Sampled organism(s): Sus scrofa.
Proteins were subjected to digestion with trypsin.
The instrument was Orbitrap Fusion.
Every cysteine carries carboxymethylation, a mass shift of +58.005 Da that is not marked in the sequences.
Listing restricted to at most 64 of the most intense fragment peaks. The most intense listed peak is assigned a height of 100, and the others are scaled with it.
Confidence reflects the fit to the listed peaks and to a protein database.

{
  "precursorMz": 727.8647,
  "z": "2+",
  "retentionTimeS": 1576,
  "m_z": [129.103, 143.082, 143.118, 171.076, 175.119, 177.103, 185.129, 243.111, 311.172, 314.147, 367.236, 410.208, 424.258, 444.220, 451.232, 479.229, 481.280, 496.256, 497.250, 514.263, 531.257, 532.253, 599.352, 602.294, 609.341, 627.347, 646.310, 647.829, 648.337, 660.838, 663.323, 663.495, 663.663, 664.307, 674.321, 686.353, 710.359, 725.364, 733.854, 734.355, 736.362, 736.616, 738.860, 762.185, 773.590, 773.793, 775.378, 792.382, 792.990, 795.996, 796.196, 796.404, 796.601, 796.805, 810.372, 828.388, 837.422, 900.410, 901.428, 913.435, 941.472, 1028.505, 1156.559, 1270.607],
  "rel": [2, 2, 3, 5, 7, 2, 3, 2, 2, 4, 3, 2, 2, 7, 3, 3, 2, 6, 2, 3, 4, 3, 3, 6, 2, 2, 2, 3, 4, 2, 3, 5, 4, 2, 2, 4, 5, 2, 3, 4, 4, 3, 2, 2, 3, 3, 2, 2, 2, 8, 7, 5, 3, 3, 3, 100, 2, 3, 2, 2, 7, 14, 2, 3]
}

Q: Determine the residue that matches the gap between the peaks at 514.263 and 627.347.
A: Observed 113.084, residue mass 113.084, matched to leucine or isoleucine (L/I).

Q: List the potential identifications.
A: LAGGQSIPEASPGDR, probability 0.99

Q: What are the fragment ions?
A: 175.119 y1 +R; 444.220 y4 +PGD; 531.257 y5 +S; 602.294 y6 +A; 828.388 y8 +PE; 941.472 y9 +I; 1028.505 y10 +S; 1156.559 y11 +Q; 1270.607 y13 +GG; 185.129 b2 +LA; 514.263 b6; 627.347 b7 +I; 810.372 y8-18; 410.208 b5-17; 496.256 b6-18; 609.341 b7-18; 599.352 a7; 243.111 GGQ internal; 314.147 AGGQ internal

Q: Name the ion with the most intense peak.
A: Assignment for m/z 828.388: y8, i.e. the last 8 residues (PEASPGDR), charge 1+.

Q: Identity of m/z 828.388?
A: That peak, m/z 828.388, is y8: the last 8 residues (PEASPGDR), charge 1+.

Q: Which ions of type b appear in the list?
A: b2, b6 and b7.